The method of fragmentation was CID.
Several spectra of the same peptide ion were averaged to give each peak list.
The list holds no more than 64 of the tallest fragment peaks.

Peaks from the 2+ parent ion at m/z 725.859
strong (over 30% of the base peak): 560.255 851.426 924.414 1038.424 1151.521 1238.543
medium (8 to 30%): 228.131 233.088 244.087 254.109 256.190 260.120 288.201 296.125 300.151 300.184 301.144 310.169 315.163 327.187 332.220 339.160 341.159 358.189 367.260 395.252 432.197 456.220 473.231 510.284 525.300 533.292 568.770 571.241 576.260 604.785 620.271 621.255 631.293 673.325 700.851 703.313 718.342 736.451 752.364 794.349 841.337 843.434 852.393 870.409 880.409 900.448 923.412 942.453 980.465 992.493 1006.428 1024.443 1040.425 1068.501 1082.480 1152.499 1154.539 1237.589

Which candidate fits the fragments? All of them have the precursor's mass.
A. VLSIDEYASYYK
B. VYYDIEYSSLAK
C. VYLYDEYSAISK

VLSIDEYASYYK, listed as A. Totals of matched b and y ions: 11 for A, 0 for B and 0 for C.

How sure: 99%
Ions assigned: b(3) 300.184, y(2) 310.169, b(4)-H2O 395.252, y(3)-NH3 456.220, y(3) 473.231, b(5)-H2O 510.284, y(4) 560.255, y(9)++ 576.260, y(5) 631.293, y(6) 794.349, y(7) 923.412, y(8) 1038.424, y(9) 1151.521, y(10) 1238.543